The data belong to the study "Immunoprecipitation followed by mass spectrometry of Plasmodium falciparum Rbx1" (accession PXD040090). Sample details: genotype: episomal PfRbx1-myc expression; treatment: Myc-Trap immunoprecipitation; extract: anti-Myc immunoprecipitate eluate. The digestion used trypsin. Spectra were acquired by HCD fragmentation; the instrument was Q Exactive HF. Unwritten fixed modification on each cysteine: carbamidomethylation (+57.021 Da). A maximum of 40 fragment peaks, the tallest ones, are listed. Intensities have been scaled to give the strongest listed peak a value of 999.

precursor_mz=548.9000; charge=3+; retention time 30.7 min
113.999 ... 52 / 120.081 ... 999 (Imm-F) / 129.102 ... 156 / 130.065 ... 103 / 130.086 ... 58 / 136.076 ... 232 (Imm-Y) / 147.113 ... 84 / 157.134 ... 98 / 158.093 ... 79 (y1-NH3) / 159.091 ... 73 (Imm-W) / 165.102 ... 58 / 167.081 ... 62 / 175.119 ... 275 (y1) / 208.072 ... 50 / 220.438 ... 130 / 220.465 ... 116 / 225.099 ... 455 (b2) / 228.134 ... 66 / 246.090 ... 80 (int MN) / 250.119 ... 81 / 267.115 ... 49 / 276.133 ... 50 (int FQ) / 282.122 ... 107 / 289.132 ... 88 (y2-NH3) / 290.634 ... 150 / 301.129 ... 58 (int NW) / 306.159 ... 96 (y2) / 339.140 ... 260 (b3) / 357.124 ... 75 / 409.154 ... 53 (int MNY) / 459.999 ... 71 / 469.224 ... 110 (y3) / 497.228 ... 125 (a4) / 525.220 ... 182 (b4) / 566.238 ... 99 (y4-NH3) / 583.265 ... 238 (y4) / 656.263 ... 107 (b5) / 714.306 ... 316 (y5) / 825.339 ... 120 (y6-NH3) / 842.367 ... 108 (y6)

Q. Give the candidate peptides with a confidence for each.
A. SHNWMFQMNYMR
Confidence in the match: very strong, 99%
Other candidates: none in contention

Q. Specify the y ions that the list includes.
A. y1, y2, y3, y4, y5 and y6.

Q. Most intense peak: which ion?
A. m/z 120.081: Imm-F, the immonium ion of phenylalanine.